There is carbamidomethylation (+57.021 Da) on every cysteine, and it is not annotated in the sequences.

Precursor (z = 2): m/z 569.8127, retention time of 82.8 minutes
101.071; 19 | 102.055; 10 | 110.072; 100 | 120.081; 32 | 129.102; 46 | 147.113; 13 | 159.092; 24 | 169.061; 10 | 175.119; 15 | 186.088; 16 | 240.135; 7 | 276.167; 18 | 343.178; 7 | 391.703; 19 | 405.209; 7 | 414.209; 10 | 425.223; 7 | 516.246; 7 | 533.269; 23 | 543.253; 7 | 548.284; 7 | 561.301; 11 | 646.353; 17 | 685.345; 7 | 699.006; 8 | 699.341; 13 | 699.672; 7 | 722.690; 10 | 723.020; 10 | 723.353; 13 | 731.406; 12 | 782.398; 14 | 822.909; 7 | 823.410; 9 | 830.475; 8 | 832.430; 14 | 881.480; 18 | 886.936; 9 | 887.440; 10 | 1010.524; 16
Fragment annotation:
y(1) +K: 147.113
y(3) +MF: 425.223
y(7): 881.480
y(8) +E: 1010.524
y(1)-H2O: 129.102
b(2)-H2O: 240.135
precursor-NH3++: 561.301
imm E: 102.055
imm F: 120.081
Call: KETLLEMFK
Reliability: secure, 99%
Molecular formula: C52H87N11O15S; Theoretical neutral mass: 1137.6104 Da; Backbone bonds with an ion: 4 of 8; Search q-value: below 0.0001

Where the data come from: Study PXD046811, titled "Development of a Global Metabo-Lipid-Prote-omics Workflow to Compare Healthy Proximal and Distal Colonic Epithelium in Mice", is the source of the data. The sample material stems from Mus musculus. Experimental condition: genotype: wild type; health: healthy. Digested with trypsin. MS instrument: Q Exactive HF-X | fragmentation: HCD.